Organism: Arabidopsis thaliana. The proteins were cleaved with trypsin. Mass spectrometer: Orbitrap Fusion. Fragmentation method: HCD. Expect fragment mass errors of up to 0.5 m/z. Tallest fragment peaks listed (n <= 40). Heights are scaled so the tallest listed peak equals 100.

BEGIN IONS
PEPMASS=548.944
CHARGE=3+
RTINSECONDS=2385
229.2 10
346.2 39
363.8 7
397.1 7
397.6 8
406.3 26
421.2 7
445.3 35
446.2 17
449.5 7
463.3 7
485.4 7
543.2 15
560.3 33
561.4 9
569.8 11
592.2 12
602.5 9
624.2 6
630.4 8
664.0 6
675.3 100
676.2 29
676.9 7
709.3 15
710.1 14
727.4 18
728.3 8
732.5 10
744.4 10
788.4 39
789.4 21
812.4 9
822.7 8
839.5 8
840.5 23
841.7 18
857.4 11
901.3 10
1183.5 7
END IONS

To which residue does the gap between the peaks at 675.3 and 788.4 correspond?
The step is 113.1; leucine or isoleucine (L/I) has residue mass 113.1 and matches it.

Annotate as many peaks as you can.
346.2  y3 +GNR
445.3  y4 +V
560.3  y5 +D
675.3  y6 +D
788.4  y7 +L
901.3  y8 +I
709.3  y13^2+
744.4  b7
857.4  b8 +I
363.8  b7-H2O^2+
839.5  b8-H2O
840.5  b8-NH3
1183.5  b11-NH3
561.4  y5 isotope
676.2  y6 isotope
789.4  y7 isotope

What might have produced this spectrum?
- QVGKDSEILDDVGNR, probability 99%

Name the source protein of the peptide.
Imidazole glycerol phosphate synthase hisHF, chloroplastic (HISN4, Q9SZ30), residues 187 to 201 (not unique: other genes encoding it, 2).

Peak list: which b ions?
b7 and b8.

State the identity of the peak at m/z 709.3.
The peak at m/z 709.3 belongs to y13^2+, i.e. the last 13 residues (GKDSEILDDVGNR), charge 2+.

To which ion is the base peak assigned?
Assignment for m/z 675.3: y6, i.e. the last 6 residues (DDVGNR), charge 1+.